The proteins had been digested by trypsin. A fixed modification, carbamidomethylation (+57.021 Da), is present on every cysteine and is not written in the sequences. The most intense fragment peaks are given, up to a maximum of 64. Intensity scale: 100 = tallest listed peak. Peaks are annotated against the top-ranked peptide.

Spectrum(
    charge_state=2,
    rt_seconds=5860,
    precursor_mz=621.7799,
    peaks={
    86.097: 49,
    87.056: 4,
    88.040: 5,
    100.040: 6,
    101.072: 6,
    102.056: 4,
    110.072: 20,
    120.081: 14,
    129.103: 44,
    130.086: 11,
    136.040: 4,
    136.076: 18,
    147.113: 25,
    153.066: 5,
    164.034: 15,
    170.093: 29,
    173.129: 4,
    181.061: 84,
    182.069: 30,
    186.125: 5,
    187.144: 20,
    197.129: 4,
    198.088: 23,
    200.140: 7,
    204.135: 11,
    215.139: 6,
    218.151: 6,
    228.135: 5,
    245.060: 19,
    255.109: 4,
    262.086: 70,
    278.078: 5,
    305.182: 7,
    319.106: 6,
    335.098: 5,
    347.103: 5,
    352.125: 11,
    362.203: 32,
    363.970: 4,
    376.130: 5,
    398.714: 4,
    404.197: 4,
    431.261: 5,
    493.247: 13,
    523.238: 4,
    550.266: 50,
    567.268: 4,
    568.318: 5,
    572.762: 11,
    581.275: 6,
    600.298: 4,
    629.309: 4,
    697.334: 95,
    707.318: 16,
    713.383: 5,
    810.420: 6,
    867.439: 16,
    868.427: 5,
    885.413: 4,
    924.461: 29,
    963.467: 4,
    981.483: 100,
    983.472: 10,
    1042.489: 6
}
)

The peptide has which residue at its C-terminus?
Lysine, i.e. K.

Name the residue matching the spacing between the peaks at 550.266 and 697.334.
A residue mass of 147.068, that of phenylalanine (F), matches the observed gap of 147.068.

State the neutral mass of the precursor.
1241.545 Da. Working: subtract the proton mass 1.00728 from the m/z, then multiply by 2.

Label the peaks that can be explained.
immonium L/I (86.097) | a1 (87.056) | immonium F (120.081) | y1-H2O (129.103) | y1-NH3 (130.086) | y1 (147.113) | b2-CH4SO (198.088) | y2-H2O (200.140) | y2 (218.151) | int(GGI) (228.135) | b2-NH3 (245.060) | b3-CH4SO (255.109) | b2 (262.086) | y3 (305.182) | b3 (319.106) | y4 (362.203) | b4 (376.130) | y5 (493.247) | y6 (550.266) | b7-CH4SO (629.309) | y7 (697.334) | y8 (810.420) | y9 (867.439) | y10 (924.461) | y11-H2O (963.467) | y11 (981.483)

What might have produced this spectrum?
#1 NM(ox)GGGIFGMGSAK, probability 90%

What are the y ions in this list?
y1, y2, y3, y4, y5, y6, y7, y8, y9, y10 and y11.